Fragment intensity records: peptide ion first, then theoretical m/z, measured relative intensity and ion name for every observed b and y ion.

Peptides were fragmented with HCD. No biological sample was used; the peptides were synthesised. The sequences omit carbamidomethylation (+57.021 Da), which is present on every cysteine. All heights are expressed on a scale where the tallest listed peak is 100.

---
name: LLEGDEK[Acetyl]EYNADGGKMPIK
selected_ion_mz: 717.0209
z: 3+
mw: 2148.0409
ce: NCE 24
mz: [147.113,227.175,356.218,357.250,365.718,597.303,661.824,730.428,746.877,811.398,845.455,868.912,897.422,916.492,961.944,1018.486,1030.535,1193.598]
intensity: [4,20,3,5,1,4,6,5,7,5,4,6,40,3,100,18,2,3]
label: ["y1","b2","b3","y3","y7^2","y11^2","y12^2","y7","y13^2","y14^2","y8","y15^2","y16^2","y9","y17^2","y18^2","y10","y11"]

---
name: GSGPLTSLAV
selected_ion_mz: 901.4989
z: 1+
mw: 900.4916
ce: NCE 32
mz: [299.135,412.219,513.267,600.299,700.424,713.383,784.420]
intensity: [31,80,100,69,30,63,70]
label: ["b4","b5","b6","b7","y7","b8","b9"]

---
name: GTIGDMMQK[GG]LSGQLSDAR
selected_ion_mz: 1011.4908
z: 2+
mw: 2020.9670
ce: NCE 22
mz: [175.119,246.156,448.215,561.299,746.379,789.890,833.411,875.914,932.456,946.495,982.980,1076.486,1188.633,1189.570,1276.602,1316.692,1447.732,1461.682,1776.825]
intensity: [25,50,44,37,59,43,100,70,45,69,19,51,43,58,41,32,35,29,22]
label: ["y1","y2","y4","y5","y7","y13^2","y8","y15^2","y16^2","y9","y17^2","b9","y10","b10","b11","y11","y12","b13","b16"]

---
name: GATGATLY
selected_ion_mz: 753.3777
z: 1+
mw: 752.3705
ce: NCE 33
mz: [129.066,182.081,230.114,287.135,295.165,358.172,459.220,572.304]
intensity: [7,17,100,38,18,58,51,16]
label: ["b2","y1","b3","b4","y2","b5","b6","b7"]

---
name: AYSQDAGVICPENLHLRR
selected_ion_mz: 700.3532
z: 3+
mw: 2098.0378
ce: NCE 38
mz: [175.119,235.108,322.140,404.749,517.796,597.812,654.354,703.888,732.399,767.917,825.431,889.460,932.976,1034.585,1194.616]
intensity: [74,30,9,9,20,26,43,17,45,100,54,15,40,15,8]
label: ["y1","b2","b3","y6^2","y8^2","y9^2","y10^2","y11^2","y12^2","y13^2","y14^2","y15^2","y16^2","y8","y9"]